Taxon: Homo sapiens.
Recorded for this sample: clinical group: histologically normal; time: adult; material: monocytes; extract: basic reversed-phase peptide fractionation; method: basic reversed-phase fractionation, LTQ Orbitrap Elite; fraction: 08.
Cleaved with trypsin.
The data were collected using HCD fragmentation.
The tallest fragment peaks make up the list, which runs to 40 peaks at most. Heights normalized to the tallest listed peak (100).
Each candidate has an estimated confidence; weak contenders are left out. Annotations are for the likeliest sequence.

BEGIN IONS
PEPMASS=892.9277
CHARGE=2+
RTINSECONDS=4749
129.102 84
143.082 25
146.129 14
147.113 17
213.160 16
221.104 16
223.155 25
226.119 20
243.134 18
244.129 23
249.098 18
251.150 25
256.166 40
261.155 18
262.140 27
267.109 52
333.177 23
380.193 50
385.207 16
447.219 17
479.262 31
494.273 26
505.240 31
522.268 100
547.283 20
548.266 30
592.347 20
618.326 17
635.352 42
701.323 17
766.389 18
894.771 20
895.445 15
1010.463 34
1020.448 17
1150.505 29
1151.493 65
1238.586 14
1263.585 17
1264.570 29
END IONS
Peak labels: 147.113 y(1), 262.140 y(2), 333.177 y(3), 447.219 y(4), 548.266 y(5), 1020.448 y(9), 1151.493 y(10), 1264.570 y(11), 701.323 y(12)(2+), 505.240 b(8)(2+), 129.102 y(1)-18, 244.129 y(2)-18, 380.193 internal IEH
Candidate peptides:
* (ac)-VIEHIMEDLDTNADK: high
Calculated monoisotopic mass: 1783.8298 Da; Mass error: +6.2 ppm; Intensity explained: 38%; Cleavages seen: 10 of 14; Protein: Protein S100-A9 (S100A9, P06702); Protein positions: 58-72; Order taken from the database: V1-E3, E7-D8, L9-D10